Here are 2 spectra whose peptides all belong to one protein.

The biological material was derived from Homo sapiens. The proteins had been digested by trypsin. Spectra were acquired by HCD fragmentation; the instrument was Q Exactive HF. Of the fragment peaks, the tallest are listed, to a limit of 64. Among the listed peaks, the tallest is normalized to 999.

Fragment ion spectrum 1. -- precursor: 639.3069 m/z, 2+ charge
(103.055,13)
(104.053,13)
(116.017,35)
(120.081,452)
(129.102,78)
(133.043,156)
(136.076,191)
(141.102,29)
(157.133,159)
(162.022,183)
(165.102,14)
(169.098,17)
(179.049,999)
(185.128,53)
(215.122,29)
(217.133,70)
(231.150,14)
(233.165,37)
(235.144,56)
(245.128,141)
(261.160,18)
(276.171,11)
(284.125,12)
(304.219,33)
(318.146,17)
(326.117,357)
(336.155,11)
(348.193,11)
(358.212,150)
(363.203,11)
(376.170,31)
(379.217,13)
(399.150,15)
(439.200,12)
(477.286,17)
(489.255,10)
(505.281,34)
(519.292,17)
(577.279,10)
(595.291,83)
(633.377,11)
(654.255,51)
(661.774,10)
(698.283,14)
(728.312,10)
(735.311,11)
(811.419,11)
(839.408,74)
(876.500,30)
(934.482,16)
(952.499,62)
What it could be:
#1 KFSTMPFLFC[Carbamidomethyl] (confidence 99%)
Identified fragments: 104.05 -> imm(M); 120.08 -> imm(F); 133.04 -> imm(C(cam)); 179.05 -> y1; 217.13 -> internal PF-CO; 233.17 -> internal FL-CO; 245.13 -> internal PF; 261.16 -> internal FL; 276.17 -> b2; 318.15 -> internal FST-H2O; 326.12 -> y2; 336.16 -> internal FST; 358.21 -> internal PFL; 363.20 -> b3; 376.17 -> internal MPF; 439.20 -> y3; 489.26 -> internal MPFL; 505.28 -> internal PFLF; 577.28 -> b5-H2O; 595.29 -> b5; 811.42 -> a7; 839.41 -> b7; 934.48 -> b8-H2O; 952.50 -> b8

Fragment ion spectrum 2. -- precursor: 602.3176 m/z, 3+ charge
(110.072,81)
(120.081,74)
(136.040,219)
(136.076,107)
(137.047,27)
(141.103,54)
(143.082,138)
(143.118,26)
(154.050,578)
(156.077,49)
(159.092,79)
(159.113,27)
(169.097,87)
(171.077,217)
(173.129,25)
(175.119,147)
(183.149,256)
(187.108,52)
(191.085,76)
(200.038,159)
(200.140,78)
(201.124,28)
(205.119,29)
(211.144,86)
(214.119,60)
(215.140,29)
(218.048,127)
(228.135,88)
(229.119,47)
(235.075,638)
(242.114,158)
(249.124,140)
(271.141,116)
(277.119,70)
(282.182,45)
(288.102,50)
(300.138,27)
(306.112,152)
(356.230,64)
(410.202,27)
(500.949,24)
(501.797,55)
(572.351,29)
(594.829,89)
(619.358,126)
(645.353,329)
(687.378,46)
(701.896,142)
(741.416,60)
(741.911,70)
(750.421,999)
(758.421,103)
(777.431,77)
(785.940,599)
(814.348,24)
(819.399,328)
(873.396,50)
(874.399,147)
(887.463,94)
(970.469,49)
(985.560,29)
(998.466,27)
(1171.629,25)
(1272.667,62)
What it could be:
#1 SM[Oxidation]APITGENIRPFISR (confidence 99%)
Identified fragments: 120.08 -> imm(F); 141.10 -> internal AP-CO; 169.10 -> internal AP; 171.08 -> b2-CH4SO; 173.13 -> internal IS-CO; 175.12 -> y1; 183.15 -> internal PI-CO; 200.14 -> internal NI-CO; 201.12 -> internal IS; 211.14 -> internal PI; 215.14 -> internal IT; 228.14 -> internal NI; 235.08 -> b2; 242.11 -> b3-CH4SO; 282.18 -> internal API; 288.10 -> b3-H2O; 306.11 -> b3; 501.80 -> y8 2+; 594.83 -> y10 2+; 619.36 -> y5; 645.35 -> y11 2+; 701.90 -> y12 2+; 741.42 -> y13-H2O 2+; 741.91 -> y13-NH3 2+; 750.42 -> y13 2+; 777.43 -> y14-NH3 2+; 785.94 -> y14 2+; 985.56 -> y8-NH3; 1171.63 -> y10-NH3; 1272.67 -> y11-NH3

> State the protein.
Collagen alpha-1(IV) chain (COL4A1, P02462).